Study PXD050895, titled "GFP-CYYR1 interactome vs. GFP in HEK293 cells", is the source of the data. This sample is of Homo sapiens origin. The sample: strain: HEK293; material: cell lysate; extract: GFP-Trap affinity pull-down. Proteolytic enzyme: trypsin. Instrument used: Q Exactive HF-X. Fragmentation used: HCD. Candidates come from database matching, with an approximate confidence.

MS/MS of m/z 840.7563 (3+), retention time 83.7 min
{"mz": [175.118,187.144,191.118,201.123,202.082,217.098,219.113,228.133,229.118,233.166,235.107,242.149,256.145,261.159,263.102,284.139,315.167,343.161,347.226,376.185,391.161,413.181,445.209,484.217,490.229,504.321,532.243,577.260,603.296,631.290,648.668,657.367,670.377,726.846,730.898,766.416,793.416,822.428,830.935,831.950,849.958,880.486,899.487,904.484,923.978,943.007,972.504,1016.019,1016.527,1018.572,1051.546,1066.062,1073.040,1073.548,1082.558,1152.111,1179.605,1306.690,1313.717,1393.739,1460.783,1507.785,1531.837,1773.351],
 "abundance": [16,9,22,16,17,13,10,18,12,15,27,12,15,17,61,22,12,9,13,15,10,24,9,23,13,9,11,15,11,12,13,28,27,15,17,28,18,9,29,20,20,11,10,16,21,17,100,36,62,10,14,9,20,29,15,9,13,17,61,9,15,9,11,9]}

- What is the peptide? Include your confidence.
  FDLNSPWEAFPVYRQPPESLK (confidence 0.99)

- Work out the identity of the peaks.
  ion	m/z
int. AF-CO	191.12
int. SL	201.12
int. NS	202.08
int. AF	219.11
int. LN	228.13
int. DL	229.12
a2+	235.11
int. PW-CO	256.15
b2+	263.10
int. PW	284.14
int. LNS	315.17
int. DLN	343.16
y3+	347.23
b3+	376.19
int. PWE	413.18
int. EAFP	445.21
int. PWEA	484.22
b4+	490.23
b5+	577.26
int. PWEAF	631.29
y11++	657.37
y6+	670.38
y12++	730.90
y13++	766.42
y14-NH3++	822.43
y14++	830.94
y15++	923.98
y16++	972.50
y17++	1016.02
y17++ isotope	1016.53
y18++	1073.04
y18++ isotope	1073.55
y11+	1313.72
y12+	1460.78
y13+	1531.84